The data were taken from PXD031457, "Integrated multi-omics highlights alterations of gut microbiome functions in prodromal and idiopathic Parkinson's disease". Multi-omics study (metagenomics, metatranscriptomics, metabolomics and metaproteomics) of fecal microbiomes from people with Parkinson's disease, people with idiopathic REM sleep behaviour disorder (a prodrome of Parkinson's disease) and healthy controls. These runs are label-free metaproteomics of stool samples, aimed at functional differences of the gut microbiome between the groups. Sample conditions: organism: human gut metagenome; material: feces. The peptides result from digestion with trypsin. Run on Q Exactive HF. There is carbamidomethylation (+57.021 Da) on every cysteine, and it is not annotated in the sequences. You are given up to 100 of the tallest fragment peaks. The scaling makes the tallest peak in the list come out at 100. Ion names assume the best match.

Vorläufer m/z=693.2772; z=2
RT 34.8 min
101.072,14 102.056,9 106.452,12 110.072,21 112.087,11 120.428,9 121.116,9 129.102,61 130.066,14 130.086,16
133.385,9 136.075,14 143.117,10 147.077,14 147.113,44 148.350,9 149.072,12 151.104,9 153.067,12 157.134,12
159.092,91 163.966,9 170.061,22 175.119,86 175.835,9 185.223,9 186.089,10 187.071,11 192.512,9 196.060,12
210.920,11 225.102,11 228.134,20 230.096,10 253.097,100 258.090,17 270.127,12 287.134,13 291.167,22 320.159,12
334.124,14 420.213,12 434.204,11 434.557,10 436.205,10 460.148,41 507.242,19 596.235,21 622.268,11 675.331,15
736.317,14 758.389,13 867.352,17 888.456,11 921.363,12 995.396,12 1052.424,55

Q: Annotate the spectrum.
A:
imm. E 102.056
y1-18 129.102
y1-17 130.086
y1 147.113
imm. W 159.092
y3 291.167
b2 334.124
y4 420.213
y5 507.242
y6 622.268
y7 736.317
y8 867.352
y10 1052.424

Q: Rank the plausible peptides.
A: WM[Oxidation]ANMNDSEGSK
Chance of being right: 0.99
Other contenders: none close

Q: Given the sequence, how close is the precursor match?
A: From the calculated m/z, 693.2767, an error of +0.8 ppm follows.

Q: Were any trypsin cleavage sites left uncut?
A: Missed cleavages: none.